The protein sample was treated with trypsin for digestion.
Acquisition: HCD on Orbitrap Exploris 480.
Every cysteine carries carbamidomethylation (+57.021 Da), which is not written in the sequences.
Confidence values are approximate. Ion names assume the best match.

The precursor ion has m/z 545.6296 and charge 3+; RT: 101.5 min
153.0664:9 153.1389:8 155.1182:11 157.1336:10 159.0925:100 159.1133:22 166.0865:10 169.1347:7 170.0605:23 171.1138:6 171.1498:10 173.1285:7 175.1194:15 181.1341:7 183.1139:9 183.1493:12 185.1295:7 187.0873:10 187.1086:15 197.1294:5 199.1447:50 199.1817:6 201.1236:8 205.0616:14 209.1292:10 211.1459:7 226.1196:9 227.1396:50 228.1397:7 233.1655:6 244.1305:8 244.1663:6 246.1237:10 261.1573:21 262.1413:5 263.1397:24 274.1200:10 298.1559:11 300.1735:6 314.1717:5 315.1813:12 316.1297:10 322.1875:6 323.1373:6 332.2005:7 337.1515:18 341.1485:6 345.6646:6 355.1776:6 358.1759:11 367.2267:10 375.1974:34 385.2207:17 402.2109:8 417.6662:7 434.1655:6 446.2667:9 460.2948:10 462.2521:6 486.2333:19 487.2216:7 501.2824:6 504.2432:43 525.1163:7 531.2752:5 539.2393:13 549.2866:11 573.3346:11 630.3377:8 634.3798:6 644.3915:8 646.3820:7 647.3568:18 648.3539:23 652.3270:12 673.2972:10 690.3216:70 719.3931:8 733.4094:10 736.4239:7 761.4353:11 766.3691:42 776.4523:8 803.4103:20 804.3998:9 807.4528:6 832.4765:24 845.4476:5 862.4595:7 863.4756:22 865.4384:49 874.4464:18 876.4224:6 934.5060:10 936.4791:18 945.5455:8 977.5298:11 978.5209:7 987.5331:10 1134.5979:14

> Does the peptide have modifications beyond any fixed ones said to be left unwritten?
No, none.

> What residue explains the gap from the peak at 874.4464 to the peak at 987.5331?
With a residue mass of 113.0841, leucine or isoleucine (L/I) matches the gap of 113.0867.

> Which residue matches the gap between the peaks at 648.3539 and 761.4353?
The interval measures 113.0814 and matches leucine or isoleucine (L/I), residue mass 113.0841.

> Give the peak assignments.
261.1573,y2 +NK
375.1974,y3 +N
504.2432,y4 +E
690.3216,y5 +W
345.6646,y5^2
803.4103,y6 +L
402.2109,y6^2
874.4464,y7 +A
987.5331,y8 +I
1134.5979,y9 +F
187.1086,b2 +VS
501.2824,b4 +WK
648.3539,b5 +F
761.4353,b6 +I
832.4765,b7 +A
945.5455,b8 +L
244.1305,y2-17
358.1759,y3-17
486.2333,y4-18
487.2216,y4-17
673.2972,y5-17
337.1515,y5-17^2
355.1776,b3-18
630.3377,b5-18
159.1133,a2
332.2005,int(FIA)
460.2948,int(KFIA)
462.2521,int(WKF)
549.2866,int(SWKF)
159.0925,imm W

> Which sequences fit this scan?
VSWKFIALWENNK [very high, 99%]

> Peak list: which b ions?
b2, b4, b5, b6, b7 and b8.